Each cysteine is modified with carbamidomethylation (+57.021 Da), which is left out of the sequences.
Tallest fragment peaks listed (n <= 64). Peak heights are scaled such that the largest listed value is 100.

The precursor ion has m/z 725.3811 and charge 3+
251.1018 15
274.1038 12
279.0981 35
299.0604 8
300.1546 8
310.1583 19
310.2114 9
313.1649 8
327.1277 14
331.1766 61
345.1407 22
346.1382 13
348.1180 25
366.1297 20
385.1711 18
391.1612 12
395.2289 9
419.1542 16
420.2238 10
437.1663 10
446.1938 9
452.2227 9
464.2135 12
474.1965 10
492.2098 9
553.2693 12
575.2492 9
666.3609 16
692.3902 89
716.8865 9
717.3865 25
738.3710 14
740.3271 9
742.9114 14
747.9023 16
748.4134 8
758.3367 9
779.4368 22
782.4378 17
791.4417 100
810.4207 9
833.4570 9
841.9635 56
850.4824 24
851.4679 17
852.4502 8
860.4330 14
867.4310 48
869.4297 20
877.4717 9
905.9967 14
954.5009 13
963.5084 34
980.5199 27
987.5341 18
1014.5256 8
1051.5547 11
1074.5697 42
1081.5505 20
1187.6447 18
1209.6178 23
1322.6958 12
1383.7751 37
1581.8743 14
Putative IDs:
* FTDGATPTPVISHAILTYNR (99%)
Monoisotopic mass: 2173.1168 Da
Error: +2.2 ppm
Explained intensity: 54%
Cleavages seen: 15 of 19
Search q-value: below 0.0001
Measured neutral mass: 2173.121 Da
Residues the ladder does not order: F1-T2, P9-V10, Y18-R20
Peak annotations:
mz,ion
791.4417,y14++
692.3902,y12++
841.9635,y15++
1074.5697,y9
1383.7751,y12
963.5084,y18++
850.4824,y7
779.4368,y6
345.1407,internal TDGA
987.5341,y8
1187.6447,y10
782.4378,y14-H2O++
666.3609,y5
742.9114,y13++
1581.8743,y14
905.9967,y17++
954.5009,y18-H2O++
346.1382,b3-H2O
274.1038,internal TDG
553.2693,y4
464.2135,a5
474.1965,b5-H2O
575.2492,b6-H2O
492.2098,b5
877.4717,y16++
395.2289,internal PTPV
310.2114,internal PVI
452.2227,y3
833.4570,y7-NH3
300.1546,internal TPT

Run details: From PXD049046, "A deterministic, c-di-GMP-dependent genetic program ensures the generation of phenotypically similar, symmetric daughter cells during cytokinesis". The sample comes from Myxococcus xanthus. Recorded for this sample: material: cells; treatment: biotin 100 µM and cephalexin 35 µg/ml; time: 4 h; medium: 1% CTT liquid medium; extract: streptavidin enrichment of biotinylated proteins, on-bead tryptic digest. The protein sample was treated with trypsin for digestion. Acquired on Orbitrap Exploris 480 with HCD.